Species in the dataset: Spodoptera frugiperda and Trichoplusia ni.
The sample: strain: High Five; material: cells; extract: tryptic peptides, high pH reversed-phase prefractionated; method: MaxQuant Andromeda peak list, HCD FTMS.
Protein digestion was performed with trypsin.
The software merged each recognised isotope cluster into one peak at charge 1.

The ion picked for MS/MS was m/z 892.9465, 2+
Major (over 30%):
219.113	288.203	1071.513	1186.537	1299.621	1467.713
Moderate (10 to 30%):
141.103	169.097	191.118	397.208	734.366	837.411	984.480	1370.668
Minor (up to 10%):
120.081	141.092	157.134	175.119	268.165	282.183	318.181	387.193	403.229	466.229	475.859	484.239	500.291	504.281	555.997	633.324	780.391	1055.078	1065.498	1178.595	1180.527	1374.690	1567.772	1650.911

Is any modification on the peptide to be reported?
No, none to report.

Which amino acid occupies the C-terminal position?
R (arginine).

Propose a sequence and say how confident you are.
AFVPAIDSFGFETDLR
Estimated confidence: very high, 99%

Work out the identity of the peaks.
[(120.081, "F immonium"), (141.103, "internal-PA-28"), (169.097, "internal-PA"), (175.119, "y1"), (191.118, "a2"), (219.113, "b2"), (268.165, "internal-VPA"), (282.183, "internal-PAI"), (288.203, "y2"), (318.181, "b3"), (397.208, "internal-PAID"), (403.229, "y3"), (484.239, "internal-PAIDS"), (504.281, "y4"), (633.324, "y5"), (734.366, "y13^2"), (780.391, "y6"), (837.411, "y7"), (984.480, "y8"), (1071.513, "y9"), (1186.537, "y10"), (1299.621, "y11"), (1370.668, "y12"), (1467.713, "y13")]

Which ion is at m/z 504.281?
At m/z 504.281: y4, corresponding to the last 4 residues (TDLR), charge 1+.

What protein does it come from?
116 kDa U5 small nuclear ribonucleoprotein component (LOC118262309, A0A2H1WWK8, Spodoptera frugiperda), residues 880 to 895 (other genes whose proteins hold it: 1).

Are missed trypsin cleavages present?
None.